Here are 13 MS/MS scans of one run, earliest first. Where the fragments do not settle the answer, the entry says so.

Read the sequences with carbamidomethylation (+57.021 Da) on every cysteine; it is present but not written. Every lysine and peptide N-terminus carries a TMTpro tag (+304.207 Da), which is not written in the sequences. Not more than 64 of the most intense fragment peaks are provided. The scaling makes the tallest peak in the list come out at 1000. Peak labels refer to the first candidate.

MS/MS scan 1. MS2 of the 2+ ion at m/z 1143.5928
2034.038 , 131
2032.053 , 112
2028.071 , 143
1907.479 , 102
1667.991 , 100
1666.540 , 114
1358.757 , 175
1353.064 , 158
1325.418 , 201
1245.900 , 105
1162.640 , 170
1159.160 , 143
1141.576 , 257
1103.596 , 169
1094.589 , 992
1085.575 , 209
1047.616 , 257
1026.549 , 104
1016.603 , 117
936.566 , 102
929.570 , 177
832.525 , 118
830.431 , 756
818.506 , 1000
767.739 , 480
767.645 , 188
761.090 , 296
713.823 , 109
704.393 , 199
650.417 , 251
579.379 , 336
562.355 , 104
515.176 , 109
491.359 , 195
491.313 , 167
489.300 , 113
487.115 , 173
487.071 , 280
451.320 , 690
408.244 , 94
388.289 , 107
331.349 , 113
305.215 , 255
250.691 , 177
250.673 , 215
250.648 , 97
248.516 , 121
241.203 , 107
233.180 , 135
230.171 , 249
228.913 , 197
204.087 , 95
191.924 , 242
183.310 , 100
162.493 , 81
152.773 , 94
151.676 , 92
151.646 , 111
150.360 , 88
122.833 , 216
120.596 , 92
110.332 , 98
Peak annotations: 451.320: y1 +K | 579.379: y2 +Q | 650.417: y3 +A | 818.506: y5 +PA | 1047.616: y7 +TQ | 1162.640: y8 +D | 1358.757: y10 +PV | 489.300: b2 +PS | 704.393: b4 +SQ | 562.355: y2-NH3 | 830.431: b6-H3PO4 | 1026.549: b8-H3PO4 | 1141.576: b9-H3PO4 | 1094.589: precursor-H3PO4^2 | 305.215: whole tag
Sequence: PSSQGS[+79.9663]PVDTQPAAQK
Estimated probability: 0.98
Not ruled out: none close
Formula: C82[13C]14H159N22[15N]4O35P; Calculated mass: 2285.1550 Da; Error: +7.0 ppm; Share of listed intensity explained: 44%; Cleavage: one end was not made by the enzyme

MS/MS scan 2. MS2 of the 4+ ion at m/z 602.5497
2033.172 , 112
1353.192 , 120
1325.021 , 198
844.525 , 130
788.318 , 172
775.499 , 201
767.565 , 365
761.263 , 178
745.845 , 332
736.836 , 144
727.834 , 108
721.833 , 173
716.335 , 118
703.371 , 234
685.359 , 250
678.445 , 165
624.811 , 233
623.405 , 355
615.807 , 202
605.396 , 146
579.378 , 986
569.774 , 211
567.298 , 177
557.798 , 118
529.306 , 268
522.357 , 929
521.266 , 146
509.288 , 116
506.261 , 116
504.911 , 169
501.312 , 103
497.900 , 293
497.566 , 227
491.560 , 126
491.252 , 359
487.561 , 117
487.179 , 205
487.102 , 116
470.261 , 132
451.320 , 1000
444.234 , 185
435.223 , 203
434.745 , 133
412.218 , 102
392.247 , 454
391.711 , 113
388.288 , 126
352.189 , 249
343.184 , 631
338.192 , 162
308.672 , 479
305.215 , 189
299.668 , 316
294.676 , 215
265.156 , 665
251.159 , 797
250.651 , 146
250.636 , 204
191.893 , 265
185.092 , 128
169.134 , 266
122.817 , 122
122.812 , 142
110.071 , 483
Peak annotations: 451.320: y1 +K | 392.247: b1 +S | 305.215: whole tag
Sequence: SVPTVDSGNEDDDSSFK
Estimated probability: 0.35
Not ruled out: none close

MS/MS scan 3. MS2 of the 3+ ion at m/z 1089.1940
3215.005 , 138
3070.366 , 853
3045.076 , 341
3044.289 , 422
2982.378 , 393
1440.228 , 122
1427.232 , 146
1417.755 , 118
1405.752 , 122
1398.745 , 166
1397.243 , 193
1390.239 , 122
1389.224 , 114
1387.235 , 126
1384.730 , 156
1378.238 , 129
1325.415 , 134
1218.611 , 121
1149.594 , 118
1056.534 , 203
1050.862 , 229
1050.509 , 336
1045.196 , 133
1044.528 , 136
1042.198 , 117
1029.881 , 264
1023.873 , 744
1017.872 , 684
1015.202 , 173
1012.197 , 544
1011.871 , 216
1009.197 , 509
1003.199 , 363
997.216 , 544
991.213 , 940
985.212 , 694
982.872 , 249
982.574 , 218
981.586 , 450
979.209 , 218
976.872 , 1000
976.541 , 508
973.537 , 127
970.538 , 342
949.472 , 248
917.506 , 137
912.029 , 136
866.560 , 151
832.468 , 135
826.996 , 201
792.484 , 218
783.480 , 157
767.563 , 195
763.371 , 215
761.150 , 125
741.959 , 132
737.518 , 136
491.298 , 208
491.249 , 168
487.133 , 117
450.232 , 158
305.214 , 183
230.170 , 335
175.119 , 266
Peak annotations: 175.119: y1 +R | 450.232: y4 +STS | 763.371: y7 +NQA | 949.472: y9 +SV | 1149.594: y11 +VT | 737.518: b1 +K | 866.560: b2 +E | 981.586: b3 +D | 491.298: b3^2 | 1218.611: y12-H3PO4 | 741.959: b5-H3PO4^2 | 792.484: b6-H3PO4^2 | 832.468: b6-H2O^2 | 1056.534: precursor-H3PO4^3 | 305.214: whole tag
Sequence: KEDS[+79.9663]KTST[+79.9663]S[+79.9663]VTSVNQASTSR
Estimated probability: 0.30
Not ruled out: KEDS[+79.9663]KT[+79.9663]STS[+79.9663]VTSVNQASTSR (prob. 0.30); KEDS[+79.9663]KTS[+79.9663]TS[+79.9663]VTSVNQASTSR (prob. 0.25)

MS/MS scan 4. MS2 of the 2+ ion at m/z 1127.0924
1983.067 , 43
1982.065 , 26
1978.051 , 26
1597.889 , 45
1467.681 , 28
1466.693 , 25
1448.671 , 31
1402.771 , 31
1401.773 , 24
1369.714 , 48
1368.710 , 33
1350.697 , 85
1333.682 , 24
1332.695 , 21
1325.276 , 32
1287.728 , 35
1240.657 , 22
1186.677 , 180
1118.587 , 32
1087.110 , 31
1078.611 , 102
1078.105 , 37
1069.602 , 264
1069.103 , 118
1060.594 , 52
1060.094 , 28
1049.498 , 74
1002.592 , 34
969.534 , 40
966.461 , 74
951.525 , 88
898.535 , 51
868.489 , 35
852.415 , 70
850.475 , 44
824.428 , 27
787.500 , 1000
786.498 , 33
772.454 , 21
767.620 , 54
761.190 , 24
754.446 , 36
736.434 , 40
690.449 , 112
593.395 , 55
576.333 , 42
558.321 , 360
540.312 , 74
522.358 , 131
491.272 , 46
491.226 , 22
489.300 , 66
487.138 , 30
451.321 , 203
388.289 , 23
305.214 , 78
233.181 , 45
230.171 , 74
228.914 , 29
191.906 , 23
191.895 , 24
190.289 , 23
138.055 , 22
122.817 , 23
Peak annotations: 451.321: y1 +K | 522.358: y2 +A | 593.395: y3 +A | 690.449: y4 +P | 787.500: y5 +P | 1002.592: y7 +SQ | 1186.677: y9 +PS | 1287.728: y10 +T | 1401.773: y11 +N | 1597.889: y13 +PV | 489.300: b2 +PS | 852.415: b5 +S[+79.9663]PV | 966.461: b6 +N | 1466.693: b11 | 898.535: y6-NH3 | 558.321: b3-H3PO4 | 754.446: b5-H3PO4 | 868.489: b6-H3PO4 | 969.534: b7-H3PO4 | 1049.498: b7-H2O | 1240.657: b10-H3PO4 | 1368.710: b11-H3PO4 | 1448.671: b11-H2O | 824.428: a5 | 1078.105: precursor-H3PO4^2 | 1118.587: precursor-NH3^2 | 305.214: whole tag | 1369.714: b11-H3PO4 13C | 1402.771: y11 13C
Sequence: PSS[+79.9663]PVNTPSSQPPAAK
Estimated probability: 0.99
Not ruled out: none close
Formula: C83[13C]14H160N21[15N]4O33P; Calculated mass: 2252.1699 Da; Error: +0.2 ppm; Share of listed intensity explained: 64%

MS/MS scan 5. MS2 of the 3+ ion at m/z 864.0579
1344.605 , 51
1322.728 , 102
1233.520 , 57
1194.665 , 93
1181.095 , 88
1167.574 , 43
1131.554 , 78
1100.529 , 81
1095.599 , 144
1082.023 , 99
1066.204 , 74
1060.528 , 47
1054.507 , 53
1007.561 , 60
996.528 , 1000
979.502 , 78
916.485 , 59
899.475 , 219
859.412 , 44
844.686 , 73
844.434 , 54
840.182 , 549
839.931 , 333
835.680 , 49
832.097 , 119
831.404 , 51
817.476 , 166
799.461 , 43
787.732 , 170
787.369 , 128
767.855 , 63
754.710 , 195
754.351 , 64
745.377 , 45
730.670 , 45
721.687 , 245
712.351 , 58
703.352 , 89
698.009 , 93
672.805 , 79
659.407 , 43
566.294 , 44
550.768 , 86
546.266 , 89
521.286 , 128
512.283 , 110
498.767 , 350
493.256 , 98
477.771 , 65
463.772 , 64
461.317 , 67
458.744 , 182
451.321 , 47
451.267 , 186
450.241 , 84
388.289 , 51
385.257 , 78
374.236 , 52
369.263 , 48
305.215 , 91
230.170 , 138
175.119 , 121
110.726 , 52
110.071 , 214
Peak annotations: 175.119: y1 +R | 385.257: y3 +PL | 659.407: b4 | 817.476: b6 +TG | 477.771: b7^2 +H | 521.286: b8^2 +S | 859.412: y8-H3PO4 | 1233.520: y12-H3PO4 | 799.461: b6-H2O | 512.283: b8-H2O^2 | 831.404: precursor-H3PO4^3 | 110.071: Imm-H | 305.215: whole tag
Sequence: PASVTGHSFASDGDSGTCS[+79.9663]PLR
Estimated probability: 0.60
Not ruled out: PASVTGHSFASDGDS[+79.9663]GTCSPLR (prob. 0.20); PASVTGHSFASDGDSGT[+79.9663]CSPLR (prob. 0.10)

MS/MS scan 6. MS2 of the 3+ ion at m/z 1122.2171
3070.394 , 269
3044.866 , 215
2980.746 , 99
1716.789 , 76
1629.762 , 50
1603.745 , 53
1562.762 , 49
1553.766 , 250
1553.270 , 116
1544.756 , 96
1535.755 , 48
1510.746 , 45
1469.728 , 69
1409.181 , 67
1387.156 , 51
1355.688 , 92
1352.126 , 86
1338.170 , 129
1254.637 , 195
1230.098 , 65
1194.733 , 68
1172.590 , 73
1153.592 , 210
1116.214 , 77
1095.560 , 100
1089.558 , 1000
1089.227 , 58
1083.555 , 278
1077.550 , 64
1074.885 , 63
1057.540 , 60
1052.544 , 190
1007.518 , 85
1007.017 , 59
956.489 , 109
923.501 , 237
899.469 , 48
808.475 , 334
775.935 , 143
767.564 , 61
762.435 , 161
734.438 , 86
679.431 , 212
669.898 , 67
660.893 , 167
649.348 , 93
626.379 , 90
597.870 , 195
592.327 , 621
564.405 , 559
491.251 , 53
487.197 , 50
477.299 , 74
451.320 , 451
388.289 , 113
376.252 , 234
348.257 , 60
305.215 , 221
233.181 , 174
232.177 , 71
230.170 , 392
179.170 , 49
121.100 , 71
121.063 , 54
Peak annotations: 451.320: y1 +K | 564.405: y2 +L | 679.431: y3 +D | 808.475: y4 +E | 923.501: y5 +D | 1052.544: y6 +E | 1153.592: y7 +T | 1254.637: y8 +T | 1355.688: y9 +T | 1469.728: y10 +N | 1629.762: y11 +C | 1716.789: y12 +S | 1387.156: y19^2 | 376.252: b1 +A | 477.299: b2 +T | 592.327: b3 +D | 649.348: b4 +G | 762.435: b5 +I | 1194.733: b6 +K | 597.870: b6^2 | 626.379: b7^2 +G | 1338.170: y19-H3PO4^2 | 660.893: b8-H3PO4^2 | 775.935: b10-H3PO4^2 | 899.469: b12-H3PO4^2 | 956.489: b13-H3PO4^2 | 1007.017: b14-H3PO4^2 | 1057.540: b15-H3PO4^2 | 1172.590: b17-H3PO4^2 | 1230.098: b18-H3PO4^2 | 1352.126: b20-H3PO4^2 | 348.257: a1 | 734.438: a5 | 1089.558: precursor-H3PO4^3 | 1116.214: precursor-H2O^3 | 305.215: whole tag | 1007.518: b14-H3PO4^2 13C
Sequence: ATDGIKGS[+79.9663]TESCNTTTEDEDLK
Estimated probability: 0.75
Not ruled out: ATDGIKGST[+79.9663]ESCNTTTEDEDLK (prob. 0.20)

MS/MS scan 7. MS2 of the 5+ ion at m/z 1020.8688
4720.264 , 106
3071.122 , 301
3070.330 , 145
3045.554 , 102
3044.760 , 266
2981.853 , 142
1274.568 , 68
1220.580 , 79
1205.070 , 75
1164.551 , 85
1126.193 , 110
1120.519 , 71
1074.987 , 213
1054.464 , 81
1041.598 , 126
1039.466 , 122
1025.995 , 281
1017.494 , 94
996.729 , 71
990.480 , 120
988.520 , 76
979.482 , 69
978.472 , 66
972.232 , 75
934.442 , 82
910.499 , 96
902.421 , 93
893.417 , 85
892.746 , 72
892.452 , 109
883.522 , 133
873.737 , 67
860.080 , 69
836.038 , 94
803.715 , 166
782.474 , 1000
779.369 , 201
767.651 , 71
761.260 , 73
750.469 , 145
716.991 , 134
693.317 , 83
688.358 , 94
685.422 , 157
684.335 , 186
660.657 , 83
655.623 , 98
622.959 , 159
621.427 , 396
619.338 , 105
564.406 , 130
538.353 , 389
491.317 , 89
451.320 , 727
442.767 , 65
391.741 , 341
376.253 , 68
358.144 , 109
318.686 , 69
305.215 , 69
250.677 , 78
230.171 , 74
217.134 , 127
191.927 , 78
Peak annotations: 451.320: y1 +K | 564.406: y2 +L | 621.427: y3 +G | 750.469: y4 +E | 910.499: y5 +C | 376.253: b1 +A | 619.338: b3 +QD | 779.369: b4 +C | 892.452: b5 +I | 979.482: b6 +S | 305.215: whole tag
Sequence: AQDCISQGPS[+79.9663]PTPTHGYAHQPPLM[+15.9949]HSESMEEDCLCEGLK picked at isotope +1
Estimated probability: 0.30
Not ruled out: AQDCISQGPS[+79.9663]PTPTHGYAHQPPLMHSESM[+15.9949]EEDCLCEGLK picked at isotope +1 (prob. 0.30); AQDCISQGPSPT[+79.9663]PTHGYAHQPPLM[+15.9949]HSESMEEDCLCEGLK picked at isotope +1 (prob. 0.10); AQDCISQGPSPTPTHGYAHQPPLM[+15.9949]HS[+79.9663]ESMEEDCLCEGLK picked at isotope +1 (prob. 0.05)

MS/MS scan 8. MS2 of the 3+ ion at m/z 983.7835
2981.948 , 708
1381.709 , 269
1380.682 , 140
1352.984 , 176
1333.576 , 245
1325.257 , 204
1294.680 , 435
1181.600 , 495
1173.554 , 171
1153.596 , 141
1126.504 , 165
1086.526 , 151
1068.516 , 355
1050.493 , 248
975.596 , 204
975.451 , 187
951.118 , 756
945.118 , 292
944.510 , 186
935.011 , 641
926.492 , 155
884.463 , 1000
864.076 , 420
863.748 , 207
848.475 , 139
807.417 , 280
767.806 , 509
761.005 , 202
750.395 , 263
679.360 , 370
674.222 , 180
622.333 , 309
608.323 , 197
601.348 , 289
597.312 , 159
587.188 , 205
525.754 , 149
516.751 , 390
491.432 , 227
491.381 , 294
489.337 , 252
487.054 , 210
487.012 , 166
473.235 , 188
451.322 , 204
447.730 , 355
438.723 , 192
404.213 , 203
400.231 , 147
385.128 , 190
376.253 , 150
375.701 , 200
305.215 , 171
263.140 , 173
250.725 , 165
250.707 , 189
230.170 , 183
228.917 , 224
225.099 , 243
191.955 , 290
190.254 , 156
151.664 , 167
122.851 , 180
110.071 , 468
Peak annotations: 263.140: y2 +PF | 608.323: b3 +SSE | 679.360: b4 +A | 750.395: b5 +A | 807.417: b6 +G | 1068.516: b9 +SSS | 1181.600: b10 +L | 1294.680: b11 +I | 1381.709: b12 +S | 601.348: y5-H3PO4 | 884.463: y8-H3PO4 | 1086.526: y10-H3PO4 | 1173.554: y11-H3PO4 | 1333.576: y12-H3PO4 | 975.451: b17-H2O^2 | 951.118: precursor-H3PO4^3 | 385.128: internal SHC | 110.071: Imm-H | 305.215: whole tag
Sequence: SSEAAGSSSLISHCSSDPADRLS[+79.9663]PF
Estimated probability: 0.99
Not ruled out: none close
Formula: C113[13C]7H191N32[15N]2O48PS; Calculated mass: 2948.3184 Da; Error: +3.5 ppm; Share of listed intensity explained: 38%; Cleavage: one end was not made by the enzyme

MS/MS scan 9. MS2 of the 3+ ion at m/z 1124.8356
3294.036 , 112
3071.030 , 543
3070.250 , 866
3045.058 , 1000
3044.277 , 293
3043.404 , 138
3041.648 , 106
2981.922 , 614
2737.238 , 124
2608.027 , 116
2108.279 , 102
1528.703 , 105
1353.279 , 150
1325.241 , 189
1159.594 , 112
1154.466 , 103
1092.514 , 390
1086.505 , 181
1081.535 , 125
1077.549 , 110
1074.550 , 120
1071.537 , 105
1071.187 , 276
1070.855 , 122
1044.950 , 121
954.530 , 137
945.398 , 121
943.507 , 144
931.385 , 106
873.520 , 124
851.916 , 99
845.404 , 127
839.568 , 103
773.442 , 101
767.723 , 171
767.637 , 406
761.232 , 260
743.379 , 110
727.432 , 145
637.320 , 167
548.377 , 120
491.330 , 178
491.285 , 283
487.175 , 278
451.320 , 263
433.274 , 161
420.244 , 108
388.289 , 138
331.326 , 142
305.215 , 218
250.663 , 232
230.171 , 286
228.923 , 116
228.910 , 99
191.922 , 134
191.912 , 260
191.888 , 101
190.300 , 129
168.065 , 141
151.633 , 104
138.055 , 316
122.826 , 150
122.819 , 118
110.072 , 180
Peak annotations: 451.320: y1 +K | 727.432: y3 +FE | 943.507: y5 +TD | 1074.550: y6 +M | 433.274: b1 +Q | 845.404: b5-NH3 | 110.072: Imm-H | 305.215: whole tag
Sequence: QEEGNGDS[+79.9663]GGSFQN[+0.9840]GHAQLMTDFEK
Estimated probability: 0.50
Not ruled out: QEEGN[+0.9840]GDS[+79.9663]GGSFQNGHAQLMTDFEK (prob. 0.15)

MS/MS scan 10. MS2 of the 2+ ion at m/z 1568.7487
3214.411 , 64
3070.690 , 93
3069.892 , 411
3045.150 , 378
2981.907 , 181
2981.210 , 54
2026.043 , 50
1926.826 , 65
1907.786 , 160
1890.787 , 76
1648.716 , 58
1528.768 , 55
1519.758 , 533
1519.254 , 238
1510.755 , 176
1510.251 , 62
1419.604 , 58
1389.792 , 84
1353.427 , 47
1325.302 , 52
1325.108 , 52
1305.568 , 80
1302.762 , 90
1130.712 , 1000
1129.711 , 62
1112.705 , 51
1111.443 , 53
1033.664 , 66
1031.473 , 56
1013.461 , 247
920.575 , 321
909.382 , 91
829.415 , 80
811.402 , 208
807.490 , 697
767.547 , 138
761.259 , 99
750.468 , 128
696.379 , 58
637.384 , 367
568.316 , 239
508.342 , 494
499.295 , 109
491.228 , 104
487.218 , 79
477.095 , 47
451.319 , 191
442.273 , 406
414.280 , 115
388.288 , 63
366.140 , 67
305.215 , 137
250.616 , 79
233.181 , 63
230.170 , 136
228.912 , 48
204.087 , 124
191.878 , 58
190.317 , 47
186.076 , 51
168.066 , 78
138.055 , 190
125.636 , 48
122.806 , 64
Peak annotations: 451.319: y1 +K | 508.342: y2 +G | 637.384: y3 +E | 750.468: y4 +L | 807.490: y5 +G | 920.575: y6 +L | 1033.664: y7 +L | 1130.712: y8 +P | 1302.762: y10 +GD | 1389.792: y11 +S | 442.273: b1 +H | 499.295: b2 +G | 909.382: b6 | 1111.443: b8 +SD | 1112.705: y8-H2O | 568.316: b3-H3PO4 | 696.379: b5-H3PO4 | 811.402: b6-H3PO4 | 1013.461: b8-H3PO4 | 1305.568: b10-H3PO4 | 1419.604: b11-H3PO4 | 1648.716: b13-H3PO4 | 1907.786: b16-H3PO4 | 414.280: a1 | 1519.254: precursor-H3PO4^2 | 305.215: whole tag | 1519.758: precursor-H3PO4^2 13C
Sequence: HGS[+79.9663]GADSDYENTQSGDPLLGLEGK picked at isotope +1
Estimated probability: 0.85
Not ruled out: HGSGADS[+79.9663]DYENTQSGDPLLGLEGK picked at isotope +1 (prob. 0.10)
Formula: C117[13C]14H206N31[15N]4O51P; Calculated mass: 3134.4691 Da; Share of listed intensity explained: 64%

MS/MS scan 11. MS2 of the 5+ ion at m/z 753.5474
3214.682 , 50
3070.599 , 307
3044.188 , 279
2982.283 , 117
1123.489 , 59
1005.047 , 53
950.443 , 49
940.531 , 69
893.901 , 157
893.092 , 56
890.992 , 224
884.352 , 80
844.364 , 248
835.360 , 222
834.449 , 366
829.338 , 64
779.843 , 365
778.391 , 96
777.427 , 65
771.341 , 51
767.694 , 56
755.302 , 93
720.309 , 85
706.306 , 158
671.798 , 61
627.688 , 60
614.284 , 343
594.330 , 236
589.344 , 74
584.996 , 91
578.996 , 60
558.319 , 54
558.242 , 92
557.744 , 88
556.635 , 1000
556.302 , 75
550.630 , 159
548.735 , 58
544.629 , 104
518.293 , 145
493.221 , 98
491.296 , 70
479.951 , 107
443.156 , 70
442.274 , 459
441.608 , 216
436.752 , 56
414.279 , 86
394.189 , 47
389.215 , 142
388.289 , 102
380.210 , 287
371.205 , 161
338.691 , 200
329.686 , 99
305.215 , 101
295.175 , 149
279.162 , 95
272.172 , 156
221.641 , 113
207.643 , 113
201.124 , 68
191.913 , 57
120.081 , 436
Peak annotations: 272.172: y2 +PR | 279.162: y4^2 +ER | 394.189: y6^2 +DD | 442.274: b1 +H | 221.641: b1^2 | 589.344: b2 +F | 295.175: b2^2 | 338.691: b3^2 +S | 777.427: b4 +T | 389.215: b4^2 | 441.608: b6^3 +LK | 479.951: b7^3 +D | 518.293: b8^3 +D | 834.449: b9^2 +D | 556.635: b9^3 | 890.992: b10^2 +L | 594.330: b10^3 | 940.531: b11^2 +V | 1005.047: b12^2 +E | 493.221: y8-H3PO4^2 | 557.744: y9-H3PO4^2 | 614.284: y10-H3PO4^2 | 671.798: y11-H3PO4^2 | 755.302: y12-H3PO4^2 | 329.686: b3-H2O^2 | 380.210: b4-H2O^2 | 436.752: b5-H2O^2 | 414.279: a1 | 778.391: internal KDDD | 120.081: Imm-F | 305.215: whole tag | 558.242: y9-H3PO4^2 13C
Sequence: HFSTLKDDDLVEFS[+79.9663]DLES[+79.9663]EDDERPR picked at isotope +1
Estimated probability: 0.99
Not ruled out: none close
Formula: C143[13C]14H244N36[15N]4O62P2; Calculated mass: 3761.6996 Da; Share of listed intensity explained: 61%

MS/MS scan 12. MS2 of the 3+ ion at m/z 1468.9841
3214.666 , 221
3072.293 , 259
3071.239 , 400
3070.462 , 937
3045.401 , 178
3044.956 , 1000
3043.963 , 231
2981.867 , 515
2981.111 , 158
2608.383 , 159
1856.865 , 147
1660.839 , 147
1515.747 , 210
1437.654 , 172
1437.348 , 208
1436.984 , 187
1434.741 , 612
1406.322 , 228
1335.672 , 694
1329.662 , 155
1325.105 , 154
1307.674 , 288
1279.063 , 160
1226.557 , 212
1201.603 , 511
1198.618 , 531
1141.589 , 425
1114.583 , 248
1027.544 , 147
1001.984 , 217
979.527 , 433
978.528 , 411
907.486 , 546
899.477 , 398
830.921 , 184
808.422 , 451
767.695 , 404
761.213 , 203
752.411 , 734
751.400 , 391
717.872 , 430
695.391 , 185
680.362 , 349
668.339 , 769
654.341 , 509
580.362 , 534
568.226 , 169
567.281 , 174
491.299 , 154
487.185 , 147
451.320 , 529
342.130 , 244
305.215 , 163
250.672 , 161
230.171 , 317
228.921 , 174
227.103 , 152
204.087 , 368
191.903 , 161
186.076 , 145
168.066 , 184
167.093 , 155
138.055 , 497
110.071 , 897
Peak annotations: 451.320: y1 +K | 580.362: y2 +E | 695.391: y3 +D | 752.411: y4 +G | 899.477: y5 +F | 1027.544: y6 +Q | 1201.603: y8 +SS | 1329.662: y9 +Q | 1515.747: y10 +W | 1856.865: y13 +PDE | 342.130: internal PED | 568.226: internal PEPED | 110.071: Imm-H | 305.215: whole tag
Sequence: CTIAGVAY[+79.9663]GHVPEPEDYGCSPDEWQSSQFGDEK picked at isotope +1
Estimated probability: 0.45
Not ruled out: CTIAGVAYGHVPEPEDYGCS[+79.9663]PDEWQSSQFGDEK picked at isotope +1 (prob. 0.20); CT[+79.9663]IAGVAYGHVPEPEDYGCSPDEWQSSQFGDEK picked at isotope +1 (prob. 0.20)

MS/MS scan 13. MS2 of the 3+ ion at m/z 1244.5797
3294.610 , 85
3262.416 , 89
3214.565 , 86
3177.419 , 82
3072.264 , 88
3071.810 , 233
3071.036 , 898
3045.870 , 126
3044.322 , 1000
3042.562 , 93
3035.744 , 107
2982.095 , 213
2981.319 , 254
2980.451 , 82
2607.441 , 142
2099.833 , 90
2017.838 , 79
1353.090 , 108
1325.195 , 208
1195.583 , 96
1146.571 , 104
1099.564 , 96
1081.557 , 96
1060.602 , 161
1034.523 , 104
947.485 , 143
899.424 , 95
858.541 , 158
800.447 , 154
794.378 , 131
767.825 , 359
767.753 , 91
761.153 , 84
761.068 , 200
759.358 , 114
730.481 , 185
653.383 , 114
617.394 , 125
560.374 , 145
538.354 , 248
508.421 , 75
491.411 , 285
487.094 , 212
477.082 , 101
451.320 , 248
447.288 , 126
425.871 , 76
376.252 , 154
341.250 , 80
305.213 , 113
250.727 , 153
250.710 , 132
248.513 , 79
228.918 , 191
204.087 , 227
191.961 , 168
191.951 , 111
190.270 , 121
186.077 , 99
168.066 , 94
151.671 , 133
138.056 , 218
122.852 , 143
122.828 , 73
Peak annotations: 451.320: y1 +K | 538.354: y2 +S | 653.383: y3 +N[+0.9840] | 800.447: y4 +F | 947.485: y5 +M[+15.9949] | 376.252: b1 +A | 447.288: b2 +A | 560.374: b3 +L | 617.394: b4 +G | 730.481: b5 +L | 858.541: b6 +Q | 1060.602: b8 +DS | 305.213: whole tag
Sequence: AALGLQDSDDEDAAVDIDEQIES[+79.9663]M[+15.9949]FN[+0.9840]SK
Estimated probability: 0.90
Not ruled out: none close
Formula: C141[13C]14H246N33[15N]4O64PS; Calculated mass: 3730.6942 Da; Error: +6.2 ppm; Share of listed intensity explained: 20%

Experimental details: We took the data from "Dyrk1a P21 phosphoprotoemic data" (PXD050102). The sample is from Mus musculus. Whole brains snap-frozen, trypsin-digested, fractionated by solid-phase extraction; phosphopeptides enriched by site-specific antibody immunoaffinity (protein A beads); LC-MS/MS on Orbitrap Fusion. Sample details: material: whole brain; time: postnatal day 21; extract: phosphopeptide immunoaffinity enrichment. The proteins had been digested by trypsin. The spectra come from Orbitrap Fusion, and fragmentation was by HCD.